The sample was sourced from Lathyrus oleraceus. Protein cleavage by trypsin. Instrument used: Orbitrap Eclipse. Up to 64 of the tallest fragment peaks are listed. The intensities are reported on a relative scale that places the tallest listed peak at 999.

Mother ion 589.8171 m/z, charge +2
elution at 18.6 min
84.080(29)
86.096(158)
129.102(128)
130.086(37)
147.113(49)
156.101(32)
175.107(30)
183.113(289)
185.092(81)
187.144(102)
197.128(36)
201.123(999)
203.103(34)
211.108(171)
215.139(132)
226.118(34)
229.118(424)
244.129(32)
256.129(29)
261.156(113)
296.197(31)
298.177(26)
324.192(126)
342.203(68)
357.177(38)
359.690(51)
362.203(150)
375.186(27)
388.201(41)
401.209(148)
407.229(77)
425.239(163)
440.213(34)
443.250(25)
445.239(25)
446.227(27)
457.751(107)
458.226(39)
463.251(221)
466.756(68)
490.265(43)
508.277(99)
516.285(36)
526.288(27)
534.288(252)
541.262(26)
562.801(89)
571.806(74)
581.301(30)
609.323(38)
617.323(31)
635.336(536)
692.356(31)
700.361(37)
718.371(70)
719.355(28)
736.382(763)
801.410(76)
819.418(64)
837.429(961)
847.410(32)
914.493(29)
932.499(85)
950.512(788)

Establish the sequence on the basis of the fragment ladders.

Precursor m/z = 589.8171, charge = 2+, neutral mass = 1177.620 Da.

y-ion ladder, read starting at the C-terminus, from H2O plus a proton (19.018):
y1 147.113: +128.095 = K
y2 261.156: +114.043 = N
y3 362.203: +101.047 = T
y4 463.251: +101.048 = T
y5 534.288: +71.037 = A
y6 635.336: +101.048 = T
y7 736.382: +101.046 = T
y8 837.429: +101.047 = T
y9 950.512: +113.083 = L/I
Delta (MH+ - last y): 228.11 = perhaps D + L/I, or E + V (order unknown)

b ladder (N-terminus first), start = proton (1.007):
b2 229.118: +228.111 = perhaps D + L/I, or E + V, or M + P (order unknown)
b3 342.203: +113.085 = L/I
b4 443.250: +101.047 = T

Result: <gap 228.111>LTTTATTNK, incomplete where a mass is shown. L stands for leucine or isoleucine, which have the same mass.

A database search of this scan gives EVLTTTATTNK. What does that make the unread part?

The gap of 228.111 is EV, calculated 228.111.
Total: 1177.619 Da calculated, 1177.620 Da from the precursor.

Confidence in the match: very high
Peak annotations: {"immonium K-17": 84.080, "immonium L/I": 86.096, "y1-18": 129.102, "y1-17": 130.086, "y1": 147.113, "TT-28 internal": 175.107, "TT-18 internal": 185.092, "LT-28 internal": 187.144, "LT-18 internal": 197.128, "a2": 201.123, "TT internal": 203.103, "b2-18": 211.108, "LT internal": 215.139, "b2": 229.118, "y2-17": 244.129, "y2": 261.156, "b3-18": 324.192, "b3": 342.203, "y7-18(2+)": 359.690, "y3": 362.203, "TTTA internal": 375.186, "b4-18": 425.239, "b4": 443.250, "y4-18": 445.239, "y4-17": 446.227, "y4": 463.251, "y9-18(2+)": 466.756, "b5-18": 526.288, "y5": 534.288, "parent-17(2+)": 581.301, "y6-18": 617.323, "y6": 635.336, "y7-18": 718.371, "y7-17": 719.355, "y7": 736.382, "y8-18": 819.418, "y8": 837.429, "y9-18": 932.499, "y9": 950.512}